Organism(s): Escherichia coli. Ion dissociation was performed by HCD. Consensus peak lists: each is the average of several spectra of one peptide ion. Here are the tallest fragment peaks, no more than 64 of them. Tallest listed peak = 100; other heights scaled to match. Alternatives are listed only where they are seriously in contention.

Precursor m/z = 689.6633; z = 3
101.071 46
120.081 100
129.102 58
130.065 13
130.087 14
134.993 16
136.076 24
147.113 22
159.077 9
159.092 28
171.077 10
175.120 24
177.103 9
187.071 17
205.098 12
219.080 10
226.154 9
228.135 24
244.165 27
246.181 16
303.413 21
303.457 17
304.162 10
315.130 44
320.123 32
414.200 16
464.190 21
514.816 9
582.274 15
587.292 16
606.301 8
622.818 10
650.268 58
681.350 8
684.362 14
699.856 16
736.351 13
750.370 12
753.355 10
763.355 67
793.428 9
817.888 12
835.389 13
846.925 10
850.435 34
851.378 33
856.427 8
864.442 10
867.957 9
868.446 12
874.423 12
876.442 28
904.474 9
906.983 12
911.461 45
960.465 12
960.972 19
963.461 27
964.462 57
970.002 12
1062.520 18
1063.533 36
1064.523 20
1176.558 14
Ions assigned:
m/z 101.071: Q immonium
m/z 120.081: F immonium
m/z 159.092: W immonium
m/z 175.120: y1+
m/z 177.103: a2+
m/z 205.098: b2+
m/z 304.162: y2+
m/z 320.123: b3+
m/z 464.190: y3+
m/z 650.268: y4+
m/z 817.888: y12++
m/z 874.423: y13++
m/z 876.442: y6+
m/z 960.465: y15++
m/z 960.972: y15++ 13C
m/z 1062.520: y7+
m/z 1176.558: y8+
Candidate: FGDLDQSKNWLLWC[+57.0215]ER
Probability correct: 99%
Not ruled out: none found
Modified residues: carbamidomethylation on C14
Chemical formula: C93H135N25O27S
Backbone bonds with an ion: 11 of 15